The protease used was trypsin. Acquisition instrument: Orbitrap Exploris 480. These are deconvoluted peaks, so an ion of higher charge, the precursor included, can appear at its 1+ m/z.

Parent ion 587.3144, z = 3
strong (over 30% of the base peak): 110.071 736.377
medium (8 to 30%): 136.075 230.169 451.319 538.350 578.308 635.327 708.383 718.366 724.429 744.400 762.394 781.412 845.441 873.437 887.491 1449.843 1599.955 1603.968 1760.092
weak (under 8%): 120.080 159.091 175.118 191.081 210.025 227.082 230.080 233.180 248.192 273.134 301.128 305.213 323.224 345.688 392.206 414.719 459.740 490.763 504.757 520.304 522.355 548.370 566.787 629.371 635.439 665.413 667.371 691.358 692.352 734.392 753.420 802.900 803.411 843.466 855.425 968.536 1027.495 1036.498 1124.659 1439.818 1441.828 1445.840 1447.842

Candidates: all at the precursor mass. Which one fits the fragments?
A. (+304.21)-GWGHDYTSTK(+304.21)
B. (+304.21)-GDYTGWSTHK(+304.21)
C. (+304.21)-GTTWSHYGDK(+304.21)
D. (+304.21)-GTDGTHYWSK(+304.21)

Result: D, (+304.21)-GTDGTHYWSK(+304.21). A count of matched b and y ions gives 2 for A, 1 for B, 1 for C and 9 for D.

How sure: 99%
Assignments: 110.07 (imm(H)) | 136.08 (imm(Y)) | 159.09 (imm(W)) | 273.13 (HY-CO internal) | 301.13 (HY internal) | 305.21 (whole tag) | 451.32 (y1) | 538.35 (y2) | 578.31 (b3) | 635.33 (b4) | 708.38 (a5) | 718.37 (b5-H2O) | 724.43 (y3) | 736.38 (b5) | 845.44 (a6) | 855.43 (b6-H2O) | 873.44 (b6) | 887.49 (y4) | 1036.50 (b7)